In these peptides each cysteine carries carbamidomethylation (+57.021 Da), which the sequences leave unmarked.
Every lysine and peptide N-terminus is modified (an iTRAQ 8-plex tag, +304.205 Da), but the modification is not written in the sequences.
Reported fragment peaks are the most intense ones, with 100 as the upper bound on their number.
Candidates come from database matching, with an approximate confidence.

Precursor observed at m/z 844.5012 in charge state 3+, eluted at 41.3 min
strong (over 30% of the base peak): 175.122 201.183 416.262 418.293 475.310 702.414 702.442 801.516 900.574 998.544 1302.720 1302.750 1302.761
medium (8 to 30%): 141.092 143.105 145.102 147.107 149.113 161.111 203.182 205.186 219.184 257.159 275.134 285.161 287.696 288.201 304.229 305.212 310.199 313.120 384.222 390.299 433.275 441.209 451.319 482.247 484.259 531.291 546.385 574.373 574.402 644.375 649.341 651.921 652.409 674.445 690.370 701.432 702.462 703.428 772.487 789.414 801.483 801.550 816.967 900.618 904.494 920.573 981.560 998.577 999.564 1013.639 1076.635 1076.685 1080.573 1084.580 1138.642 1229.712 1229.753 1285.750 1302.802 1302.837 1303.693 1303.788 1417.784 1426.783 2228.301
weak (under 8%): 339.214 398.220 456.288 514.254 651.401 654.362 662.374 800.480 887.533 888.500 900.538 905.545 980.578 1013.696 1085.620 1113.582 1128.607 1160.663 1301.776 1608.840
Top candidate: LGVQVVITDPEKLDQIR, 99%
Modified residues: only the fixed ones
Elemental formula: C99[13C]14H195N29[15N]2O33
Bond coverage: 13 of 16
Source protein: T-complex protein 1 subunit alpha (TCP1, A0ABI7Z4U7)
Residues: 262-278
Residues the ladder does not order: V3-Q4, I7-T8, P10-E11
Peak annotations: 175.122 y1, 288.201 y2, 305.212 intact tag, 384.222 int GVQV, 390.299 a1, 416.262 y3, 418.293 b1, 475.310 b2, 514.254 y4-NH3, 531.291 y4, 546.385 a3, 644.375 y5, 674.445 a4, 702.442 b4, 772.487 int PEKL, 801.516 b5, 900.574 b6, 1076.685 y6, 1229.753 b9, 1285.750 y8-NH3, 1302.761 y8, 1417.784 y9

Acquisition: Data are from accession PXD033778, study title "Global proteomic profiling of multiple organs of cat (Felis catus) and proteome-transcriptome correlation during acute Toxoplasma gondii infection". Organism(s): Felis catus. Cleavage enzyme: trypsin. Instrument of acquisition: TripleTOF 5600.